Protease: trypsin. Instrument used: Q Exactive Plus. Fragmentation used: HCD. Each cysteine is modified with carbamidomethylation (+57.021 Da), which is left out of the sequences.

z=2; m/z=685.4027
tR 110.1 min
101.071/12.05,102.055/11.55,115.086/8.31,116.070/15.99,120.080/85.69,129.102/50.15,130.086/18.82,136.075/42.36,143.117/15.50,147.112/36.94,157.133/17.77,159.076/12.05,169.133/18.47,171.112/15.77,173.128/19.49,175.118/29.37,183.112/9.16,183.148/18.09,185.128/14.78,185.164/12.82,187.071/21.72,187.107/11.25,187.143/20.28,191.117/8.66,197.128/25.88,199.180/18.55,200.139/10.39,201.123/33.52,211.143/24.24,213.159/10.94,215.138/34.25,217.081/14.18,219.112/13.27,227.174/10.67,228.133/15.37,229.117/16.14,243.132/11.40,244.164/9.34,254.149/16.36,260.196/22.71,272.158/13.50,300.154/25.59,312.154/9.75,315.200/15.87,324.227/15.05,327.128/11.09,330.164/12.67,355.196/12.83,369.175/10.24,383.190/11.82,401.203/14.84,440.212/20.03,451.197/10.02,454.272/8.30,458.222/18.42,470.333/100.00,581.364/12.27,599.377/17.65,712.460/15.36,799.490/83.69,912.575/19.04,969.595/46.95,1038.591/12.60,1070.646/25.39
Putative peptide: ADLTGISIEPLLK
Probability correct: 0.99
PTMs: none; Error: +3.2 ppm; Share of listed intensity explained: 47%; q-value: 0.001
Matched peaks:
101.071/12.05 = ?,102.055/11.55 = Imm-E,115.086/8.31 = ?,116.070/15.99 = ?,120.080/85.69 = ?,129.102/50.15 = y1-H2O,130.086/18.82 = y1-NH3,136.075/42.36 = ?,143.117/15.50 = ?,147.112/36.94 = y1,157.133/17.77 = ?,159.076/12.05 = a2,169.133/18.47 = ?,171.112/15.77 = ?,173.128/19.49 = ?,175.118/29.37 = ?,183.112/9.16 = ?,183.148/18.09 = ?,185.128/14.78 = ?,185.164/12.82 = ?,187.071/21.72 = b2,187.107/11.25 = ?,187.143/20.28 = ?,191.117/8.66 = ?,197.128/25.88 = ?,199.180/18.55 = ?,200.139/10.39 = ?,201.123/33.52 = ?,211.143/24.24 = ?,213.159/10.94 = ?,215.138/34.25 = ?,217.081/14.18 = ?,219.112/13.27 = ?,227.174/10.67 = ?,228.133/15.37 = ?,229.117/16.14 = ?,243.132/11.40 = ?,244.164/9.34 = ?,254.149/16.36 = ?,260.196/22.71 = y2,272.158/13.50 = a3,300.154/25.59 = b3,312.154/9.75 = int. DLT-H2O,315.200/15.87 = ?,324.227/15.05 = int. PLL,327.128/11.09 = ?,330.164/12.67 = int. DLT,355.196/12.83 = ?,369.175/10.24 = ?,383.190/11.82 = b4-H2O,401.203/14.84 = b4,440.212/20.03 = b5-H2O,451.197/10.02 = ?,454.272/8.30 = ?,458.222/18.42 = b5,470.333/100.00 = y4,581.364/12.27 = y5-H2O,599.377/17.65 = y5,712.460/15.36 = y6,799.490/83.69 = y7,912.575/19.04 = y8,969.595/46.95 = y9,1038.591/12.60 = ?,1070.646/25.39 = y10